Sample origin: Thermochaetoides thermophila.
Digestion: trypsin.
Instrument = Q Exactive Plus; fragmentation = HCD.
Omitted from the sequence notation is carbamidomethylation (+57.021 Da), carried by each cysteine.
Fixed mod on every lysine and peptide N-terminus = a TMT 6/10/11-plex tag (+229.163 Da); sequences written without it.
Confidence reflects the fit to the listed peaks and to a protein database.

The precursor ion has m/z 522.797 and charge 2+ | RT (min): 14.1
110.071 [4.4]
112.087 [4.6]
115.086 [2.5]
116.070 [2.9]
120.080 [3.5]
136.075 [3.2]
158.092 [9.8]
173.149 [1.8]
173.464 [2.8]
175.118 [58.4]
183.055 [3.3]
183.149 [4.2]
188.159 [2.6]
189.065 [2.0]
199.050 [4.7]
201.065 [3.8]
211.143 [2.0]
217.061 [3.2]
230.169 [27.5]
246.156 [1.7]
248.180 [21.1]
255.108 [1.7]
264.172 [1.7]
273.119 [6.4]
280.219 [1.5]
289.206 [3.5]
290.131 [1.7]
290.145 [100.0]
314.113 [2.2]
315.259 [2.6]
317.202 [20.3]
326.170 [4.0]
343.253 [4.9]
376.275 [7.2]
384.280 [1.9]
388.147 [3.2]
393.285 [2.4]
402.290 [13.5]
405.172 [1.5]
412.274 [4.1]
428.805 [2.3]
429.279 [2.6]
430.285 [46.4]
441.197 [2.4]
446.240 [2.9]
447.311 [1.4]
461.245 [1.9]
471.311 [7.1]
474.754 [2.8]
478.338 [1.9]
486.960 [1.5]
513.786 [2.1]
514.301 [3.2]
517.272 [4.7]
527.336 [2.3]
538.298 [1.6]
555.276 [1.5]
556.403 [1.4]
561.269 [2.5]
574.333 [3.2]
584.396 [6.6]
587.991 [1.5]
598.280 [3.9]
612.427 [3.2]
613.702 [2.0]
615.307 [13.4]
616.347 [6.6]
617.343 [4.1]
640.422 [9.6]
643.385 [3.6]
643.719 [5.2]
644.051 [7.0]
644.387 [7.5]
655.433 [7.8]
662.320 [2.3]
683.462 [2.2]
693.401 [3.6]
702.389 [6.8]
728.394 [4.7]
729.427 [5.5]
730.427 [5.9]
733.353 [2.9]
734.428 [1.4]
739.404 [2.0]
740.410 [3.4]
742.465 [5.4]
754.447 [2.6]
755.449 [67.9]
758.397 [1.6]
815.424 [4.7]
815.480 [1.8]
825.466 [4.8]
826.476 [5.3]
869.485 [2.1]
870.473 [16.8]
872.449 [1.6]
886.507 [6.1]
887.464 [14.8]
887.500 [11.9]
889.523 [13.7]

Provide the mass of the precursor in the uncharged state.
With 1.00728 as the proton mass, (m/z − 1.00728) × 2 = 1043.579 Da.

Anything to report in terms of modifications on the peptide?
No, none.

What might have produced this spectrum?
SIPIDDR [99%]

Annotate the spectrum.
112.087 Imm-R-NH3; 158.092 y1-NH3; 175.118 y1; 183.149 IP-CO internal; 211.143 IP internal; 230.169 tag ion; 273.119 y2-NH3; 289.206 a1; 290.145 y2; 317.202 b1; 326.170 PID internal; 388.147 y3-NH3; 402.290 a2; 405.172 y3; 412.274 b2-H2O; 430.285 b2; 441.197 PIDD internal; 527.336 b3; 598.280 y5-NH3; 612.427 a4; 615.307 y5; 640.422 b4; 728.394 y6; 755.449 b5; 870.473 b6